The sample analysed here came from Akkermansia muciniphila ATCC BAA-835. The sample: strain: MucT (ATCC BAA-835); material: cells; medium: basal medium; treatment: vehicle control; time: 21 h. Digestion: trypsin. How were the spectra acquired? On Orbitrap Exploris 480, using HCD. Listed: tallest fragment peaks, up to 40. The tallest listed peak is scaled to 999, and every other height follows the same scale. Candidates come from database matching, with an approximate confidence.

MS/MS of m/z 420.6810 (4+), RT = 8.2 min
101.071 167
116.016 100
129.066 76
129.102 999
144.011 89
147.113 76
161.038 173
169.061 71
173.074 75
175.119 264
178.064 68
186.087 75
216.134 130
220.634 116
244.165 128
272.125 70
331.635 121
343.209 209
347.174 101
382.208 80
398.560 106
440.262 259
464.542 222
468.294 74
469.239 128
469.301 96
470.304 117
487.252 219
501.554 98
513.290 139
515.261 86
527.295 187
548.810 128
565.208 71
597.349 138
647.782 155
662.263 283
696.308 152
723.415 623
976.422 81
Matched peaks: 147.113 [y1+ +K]; 244.165 [y2+ +P]; 347.174 [y3+ +C]; 565.208 [y5+ +CD]; 662.263 [y6+ +P]; 331.635 [y6++]; 976.422 [y9+ +GEK]; 647.782 [y12++ +CSK]; 696.308 [y13++ +P]; 464.542 [y13+++]; 161.038 [b2+ +CG]; 129.102 [y1-H2O+]; 101.071 [Imm-Q]
Potential peptides:
* CGQPCSKGEKPCDCPK (confidence 99%)
Formula: C66H110N20O23S4
Precursor error: +0.8 ppm
Intensity explained: 42%
Backbone bonds with an ion: 9 of 15
Source protein: Metallothionein (Amuc_1311, B2URQ0)
Position in protein: 58-73
Protein's organism: Akkermansia muciniphila
Order not fixed by the main ion series: C1-G2, C5-K7, G8-K10, C12-D13
Likely interfering peptide: KSPSSPASSKPVSPPAR, 4+, precursor 420.73. Ions: 175.119 [y1+]; 216.134 [b2+]; 343.209 [y3+]; 440.262 [y4+]; 487.252 [b5+]; 527.295 [y5+]; 723.415 [y7+]